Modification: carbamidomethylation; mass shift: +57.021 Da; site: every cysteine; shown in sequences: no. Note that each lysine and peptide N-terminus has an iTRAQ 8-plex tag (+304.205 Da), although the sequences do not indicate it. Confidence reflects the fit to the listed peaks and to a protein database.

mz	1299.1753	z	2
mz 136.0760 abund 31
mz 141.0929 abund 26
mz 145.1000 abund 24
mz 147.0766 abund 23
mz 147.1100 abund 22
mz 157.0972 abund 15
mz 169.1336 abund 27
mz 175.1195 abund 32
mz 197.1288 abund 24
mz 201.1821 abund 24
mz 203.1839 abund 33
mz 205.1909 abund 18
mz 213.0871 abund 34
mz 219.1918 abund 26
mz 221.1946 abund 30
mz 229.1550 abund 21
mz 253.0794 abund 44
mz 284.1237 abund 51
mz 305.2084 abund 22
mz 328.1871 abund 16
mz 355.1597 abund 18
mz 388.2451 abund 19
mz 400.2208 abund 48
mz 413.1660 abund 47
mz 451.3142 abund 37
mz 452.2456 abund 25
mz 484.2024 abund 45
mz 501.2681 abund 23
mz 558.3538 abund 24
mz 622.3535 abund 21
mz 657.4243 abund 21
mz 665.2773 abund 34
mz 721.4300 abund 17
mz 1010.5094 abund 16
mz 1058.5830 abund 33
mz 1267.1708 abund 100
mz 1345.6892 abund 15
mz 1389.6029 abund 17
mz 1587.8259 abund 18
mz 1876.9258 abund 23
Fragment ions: 175.1195 [y1] | 400.2208 [y3-NH3] | 452.2456 [b1] | 558.3538 [b3-CH4SO] | 622.3535 [b3] | 657.4243 [b4-CH4SO] | 721.4300 [b4] | 1010.5094 [b7] | 1058.5830 [y10] | 1267.1708 [p-CH4SO++] | 1345.6892 [y13] | 1587.8259 [y15] | 1876.9258 [y18]
Candidate peptides:
  M[+15.9949]GLVSSDELATDVTGAEALLER (85%)
Molecular formula: C102[13C]7H185N28[15N]O41S
Theoretical neutral mass: 2596.3209 Da
Precursor mass error: +5.8 ppm
Explained intensity: 34%
Cleavages seen: 7 of 21
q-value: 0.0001
Protein match: Spectrin alpha chain (C7M84_018870, A0A3R7LUE4)
Species: Penaeus vannamei
Precursor neutral mass: 2596.336 Da
Peptide ends: one end was not made by the enzyme
Order not shown by the fragments: G2-L3, S5-D7, E8-L9, A10-D12, V13-E21

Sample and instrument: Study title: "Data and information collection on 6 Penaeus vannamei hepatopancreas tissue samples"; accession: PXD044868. Species sampled: Penaeus vannamei. Experimental condition: material: hepatopancreas; treatment: white spot syndrome virus infection; time: 12 h post infection. The protein sample was treated with trypsin for digestion. MS instrument: Q Exactive HF.